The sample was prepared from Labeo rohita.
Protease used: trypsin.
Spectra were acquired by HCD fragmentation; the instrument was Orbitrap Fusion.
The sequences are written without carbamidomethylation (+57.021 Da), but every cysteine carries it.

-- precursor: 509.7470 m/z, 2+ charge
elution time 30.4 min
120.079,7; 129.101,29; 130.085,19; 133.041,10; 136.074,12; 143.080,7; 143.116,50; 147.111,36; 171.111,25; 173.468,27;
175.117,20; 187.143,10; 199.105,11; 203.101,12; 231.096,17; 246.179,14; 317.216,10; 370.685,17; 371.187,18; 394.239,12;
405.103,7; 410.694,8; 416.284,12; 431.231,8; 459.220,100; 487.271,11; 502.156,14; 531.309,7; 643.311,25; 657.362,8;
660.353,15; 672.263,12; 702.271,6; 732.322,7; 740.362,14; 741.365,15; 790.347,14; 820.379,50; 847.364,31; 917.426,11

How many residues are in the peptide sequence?
Length: 9 residues.

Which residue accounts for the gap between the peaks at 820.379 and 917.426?
Delta = 97.047; match: proline (P) (residue mass 97.053).

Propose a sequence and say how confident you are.
TPCEDVAVK
Confidence: confident

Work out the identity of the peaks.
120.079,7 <?>; 129.101,29 <y1-H2O+>; 130.085,19 <y1-NH3+>; 133.041,10 <immonium C(cam)>; 136.074,12 <?>; 143.080,7 <?>; 143.116,50 <?>; 147.111,36 <y1+>; 171.111,25 <a2+>; 173.468,27 <?>;
175.117,20 <?>; 187.143,10 <?>; 199.105,11 <b2+>; 203.101,12 <?>; 231.096,17 <?>; 246.179,14 <y2+>; 317.216,10 <y3+>; 370.685,17 <?>; 371.187,18 <?>; 394.239,12 <?>;
405.103,7 <int. CED>; 410.694,8 <y7++>; 416.284,12 <y4+>; 431.231,8 <?>; 459.220,100 <y8++>; 487.271,11 <?>; 502.156,14 <int. PCED>; 531.309,7 <y5+>; 643.311,25 <?>; 657.362,8 <?>;
660.353,15 <y6+>; 672.263,12 <int. PCEDVA>; 702.271,6 <b6+>; 732.322,7 <?>; 740.362,14 <?>; 741.365,15 <?>; 790.347,14 <?>; 820.379,50 <y7+>; 847.364,31 <?>; 917.426,11 <y8+>

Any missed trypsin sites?
Count: 0.

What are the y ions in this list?
y1, y2, y3, y4, y5, y6, y7 and y8.

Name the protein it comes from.
Filamin-C (H4Q32_018069, A0ABQ8LBE8), residues 2702 to 2710 (shared; other genes: 1).